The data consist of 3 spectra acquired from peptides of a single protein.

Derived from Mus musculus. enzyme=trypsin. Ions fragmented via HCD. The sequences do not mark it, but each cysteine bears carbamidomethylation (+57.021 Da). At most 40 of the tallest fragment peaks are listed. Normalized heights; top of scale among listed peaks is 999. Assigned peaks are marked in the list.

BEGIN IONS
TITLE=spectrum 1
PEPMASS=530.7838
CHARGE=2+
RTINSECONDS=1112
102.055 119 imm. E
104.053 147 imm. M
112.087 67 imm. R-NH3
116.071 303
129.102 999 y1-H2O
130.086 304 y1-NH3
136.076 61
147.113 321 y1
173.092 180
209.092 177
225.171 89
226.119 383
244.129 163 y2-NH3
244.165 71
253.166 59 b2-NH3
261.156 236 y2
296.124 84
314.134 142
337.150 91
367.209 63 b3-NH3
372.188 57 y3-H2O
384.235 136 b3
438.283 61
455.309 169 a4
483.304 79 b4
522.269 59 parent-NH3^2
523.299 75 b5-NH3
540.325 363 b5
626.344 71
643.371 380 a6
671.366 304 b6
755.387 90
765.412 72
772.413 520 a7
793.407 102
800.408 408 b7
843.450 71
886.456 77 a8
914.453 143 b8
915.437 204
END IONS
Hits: {"RLNVGMENK": "99%"}

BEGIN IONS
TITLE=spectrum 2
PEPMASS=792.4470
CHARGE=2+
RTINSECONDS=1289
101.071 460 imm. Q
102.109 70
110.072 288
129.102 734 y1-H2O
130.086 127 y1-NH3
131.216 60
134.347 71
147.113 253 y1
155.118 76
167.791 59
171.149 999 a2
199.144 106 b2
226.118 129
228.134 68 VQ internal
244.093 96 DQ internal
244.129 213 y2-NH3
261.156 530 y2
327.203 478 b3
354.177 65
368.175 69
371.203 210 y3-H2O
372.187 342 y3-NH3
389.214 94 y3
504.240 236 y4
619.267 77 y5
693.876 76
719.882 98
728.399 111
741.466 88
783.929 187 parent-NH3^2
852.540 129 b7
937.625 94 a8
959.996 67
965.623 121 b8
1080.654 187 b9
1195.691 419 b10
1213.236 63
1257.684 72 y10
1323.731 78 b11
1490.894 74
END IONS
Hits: {"VVQLQRKIDDQNK": "99%"}

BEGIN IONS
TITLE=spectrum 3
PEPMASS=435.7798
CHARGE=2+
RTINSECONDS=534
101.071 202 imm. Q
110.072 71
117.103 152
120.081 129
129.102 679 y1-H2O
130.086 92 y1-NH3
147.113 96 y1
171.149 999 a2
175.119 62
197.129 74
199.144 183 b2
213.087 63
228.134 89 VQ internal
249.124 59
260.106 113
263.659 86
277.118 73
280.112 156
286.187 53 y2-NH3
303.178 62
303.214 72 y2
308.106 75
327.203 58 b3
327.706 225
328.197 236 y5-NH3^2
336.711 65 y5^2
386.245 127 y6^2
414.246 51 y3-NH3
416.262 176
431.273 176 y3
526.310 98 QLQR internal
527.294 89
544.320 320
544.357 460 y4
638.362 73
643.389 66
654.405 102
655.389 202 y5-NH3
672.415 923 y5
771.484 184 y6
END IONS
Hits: {"VVQLQRK": "99%"}

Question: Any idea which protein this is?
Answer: Unconventional myosin-Vb (Myo5b, P21271).